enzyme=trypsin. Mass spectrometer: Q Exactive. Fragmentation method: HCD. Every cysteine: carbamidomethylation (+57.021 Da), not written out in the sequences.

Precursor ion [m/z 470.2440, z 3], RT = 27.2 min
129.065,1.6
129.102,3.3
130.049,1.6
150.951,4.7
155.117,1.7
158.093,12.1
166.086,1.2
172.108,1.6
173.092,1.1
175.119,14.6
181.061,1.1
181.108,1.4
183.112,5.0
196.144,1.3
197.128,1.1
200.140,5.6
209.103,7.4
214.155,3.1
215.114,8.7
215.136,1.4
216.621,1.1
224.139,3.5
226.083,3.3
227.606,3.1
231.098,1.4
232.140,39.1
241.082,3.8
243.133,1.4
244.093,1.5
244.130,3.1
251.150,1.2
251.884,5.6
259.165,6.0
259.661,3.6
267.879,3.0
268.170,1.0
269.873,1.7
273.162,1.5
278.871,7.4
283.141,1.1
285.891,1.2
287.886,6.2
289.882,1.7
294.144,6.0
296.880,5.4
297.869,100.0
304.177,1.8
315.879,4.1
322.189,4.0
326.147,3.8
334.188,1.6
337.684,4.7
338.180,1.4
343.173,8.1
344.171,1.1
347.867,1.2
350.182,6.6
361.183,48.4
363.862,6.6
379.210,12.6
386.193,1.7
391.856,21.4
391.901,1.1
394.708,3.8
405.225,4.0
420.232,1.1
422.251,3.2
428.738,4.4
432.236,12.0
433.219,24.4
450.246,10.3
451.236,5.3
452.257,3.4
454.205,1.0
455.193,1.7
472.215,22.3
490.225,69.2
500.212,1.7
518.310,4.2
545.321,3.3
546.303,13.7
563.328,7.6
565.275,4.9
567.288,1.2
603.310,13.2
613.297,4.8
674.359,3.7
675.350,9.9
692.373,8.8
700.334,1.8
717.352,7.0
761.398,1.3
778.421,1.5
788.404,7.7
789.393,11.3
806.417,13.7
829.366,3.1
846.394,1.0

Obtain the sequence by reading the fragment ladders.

Neutral mass 1407.710 Da (precursor m/z 470.2440, 3+).

y ions: C-terminus first, starting mass water plus a proton (19.018):
y1 175.119: +156.101 = R
y2 232.140: +57.021 = G
y3 361.183: +129.043 = E
y4 490.225: +129.042 = E
y5 603.310: +113.085 = L/I
y6 717.352: +114.042 = N
y7 846.394: +129.042 = E
From the end of the y ladder to the whole peptide (MH+): 562.32 = a gap of unknown composition

Beginning at a proton (1.007), read the b ions from the N-terminus:
b 379.210: +378.203 = a gap of unknown composition
b 450.246: +71.036 = A
b 563.328: +113.082 = L/I
b 692.373: +129.045 = E
b 806.417: +114.044 = N

Partial sequence: <gap 378.203>ALENLEEGR. L = Leu or Ile.

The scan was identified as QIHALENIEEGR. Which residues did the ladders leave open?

The gap of 378.203 is QIH, calculated 378.202.
Calculated mass 1407.711 Da; observed 1407.710 Da.

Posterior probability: 99%
Annotation: y1-NH3 = 158.093 | y1 = 175.119 | internal HA-CO = 181.108 | internal HA = 209.103 | a2 = 214.155 | y2-NH3 = 215.114 | b4-H2O^2 = 216.621 | b2-H2O = 224.139 | internal EN-H2O = 226.083 | y2 = 232.140 | internal LE = 243.133 | internal EN = 244.093 | internal IH = 251.150 | b5-H2O^2 = 273.162 | internal IHA = 322.189 | b6-H2O^2 = 337.684 | b6-NH3^2 = 338.180 | y3-H2O = 343.173 | y3 = 361.183 | b3 = 379.210 | b7-H2O^2 = 394.708 | a4 = 422.251 | b4-H2O = 432.236 | b4-NH3 = 433.219 | b4 = 450.246 | y4-H2O = 472.215 | y4 = 490.225 | b5-H2O = 545.321 | b5-NH3 = 546.303 | b5 = 563.328 | y5 = 603.310 | b6-H2O = 674.359 | b6-NH3 = 675.350 | b6 = 692.373 | y6 = 717.352 | a7 = 778.421 | b7-H2O = 788.404 | b7-NH3 = 789.393 | b7 = 806.417 | y7-NH3 = 829.366 | y7 = 846.394